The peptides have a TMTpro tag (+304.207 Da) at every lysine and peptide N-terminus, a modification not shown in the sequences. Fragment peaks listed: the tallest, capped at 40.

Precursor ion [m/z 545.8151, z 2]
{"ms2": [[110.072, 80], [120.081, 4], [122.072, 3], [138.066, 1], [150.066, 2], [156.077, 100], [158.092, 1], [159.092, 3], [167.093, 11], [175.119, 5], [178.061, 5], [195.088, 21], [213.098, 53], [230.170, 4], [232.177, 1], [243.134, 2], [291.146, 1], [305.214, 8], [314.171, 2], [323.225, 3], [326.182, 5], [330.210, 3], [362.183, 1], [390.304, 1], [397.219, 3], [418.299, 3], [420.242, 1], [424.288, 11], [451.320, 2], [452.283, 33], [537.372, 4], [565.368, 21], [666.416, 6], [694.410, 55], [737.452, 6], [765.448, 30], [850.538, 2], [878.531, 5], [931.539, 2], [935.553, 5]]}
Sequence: FIEALGH
Certainty: 99%
Alternative assignments: none
Molecular formula: C45[13C]7H80N10[15N]2O13; Theoretical neutral mass: 1089.6143 Da; Error: +1.2 ppm; Intensity explained: 89%; Backbone bonds with an ion: 6 of 6; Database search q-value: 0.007; Organism: Homo sapiens
Annotated peaks: 110.072 (imm. H) | 120.081 (imm. F) | 138.066 (y1-H2O) | 156.077 (y1) | 195.088 (y2-H2O) | 213.098 (y2) | 243.134 (int(IE)) | 305.214 (tag ion) | 314.171 (int(IEA)) | 326.182 (y3) | 397.219 (y4) | 424.288 (a1) | 452.283 (b1) | 537.372 (a2) | 565.368 (b2) | 666.416 (a3) | 694.410 (b3) | 737.452 (a4) | 765.448 (b4) | 850.538 (a5) | 878.531 (b5) | 935.553 (b6)

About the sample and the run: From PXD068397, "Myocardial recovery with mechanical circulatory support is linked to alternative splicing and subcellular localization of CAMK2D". This one is from Homo sapiens. The digest was prepared with trypsin. MS/MS acquired on Q Exactive HF-X. Multiply charged fragments may be listed at their singly charged m/z, since the data were charge-deconvoluted.